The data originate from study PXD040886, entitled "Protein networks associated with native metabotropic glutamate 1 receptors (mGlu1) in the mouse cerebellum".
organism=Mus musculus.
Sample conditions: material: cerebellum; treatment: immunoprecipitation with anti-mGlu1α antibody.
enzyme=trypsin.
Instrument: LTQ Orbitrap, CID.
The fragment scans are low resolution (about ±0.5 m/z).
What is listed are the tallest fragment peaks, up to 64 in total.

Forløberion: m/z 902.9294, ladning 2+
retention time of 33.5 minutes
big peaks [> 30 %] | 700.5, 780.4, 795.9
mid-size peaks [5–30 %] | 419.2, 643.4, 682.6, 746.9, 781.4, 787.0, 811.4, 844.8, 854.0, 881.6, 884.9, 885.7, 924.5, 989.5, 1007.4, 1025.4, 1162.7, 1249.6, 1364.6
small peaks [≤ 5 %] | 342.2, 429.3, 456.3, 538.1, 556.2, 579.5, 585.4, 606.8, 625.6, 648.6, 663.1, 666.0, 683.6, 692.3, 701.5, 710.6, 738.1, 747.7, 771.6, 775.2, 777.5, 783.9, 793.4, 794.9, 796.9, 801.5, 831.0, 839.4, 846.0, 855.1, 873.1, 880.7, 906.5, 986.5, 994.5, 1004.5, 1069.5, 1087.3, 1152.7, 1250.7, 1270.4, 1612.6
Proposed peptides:
1. LTPEDSPALTPPS[Phospho]PFR - 95%
Calculated mass: 1803.8444 Da | Mass error: -0.1 ppm | Explained intensity: 61% | Cleavages seen: 8 of 15 | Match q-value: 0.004 | From protein: Metabotropic glutamate receptor 1 (Grm1, P97772) | Species: Mus musculus | Order not fixed by the main ion series: L1-T2, P3-E4, P7-A8, P11-S13, P14-R16
Peak assignments: 795.9 y14++ | 780.4 y6+ | 787.0 y14-H2O++ | 881.6 y7+ | 1162.7 y10+ | 746.9 y14-H3PO4++ | 854.0 precursor-H3PO4++ | 1025.4 b10+ | 1249.6 y11+ | 924.5 b9+ | 419.2 y3+ | 781.4 y6+ iso1 | 1364.6 y12+ | 643.4 b6+ | 811.4 b8+ | 994.5 y8+ | 793.4 b8-H2O+ | 1250.7 y11+ iso1 | 906.5 b9-H2O+ | 585.4 y5-H3PO4+ | 556.2 b5+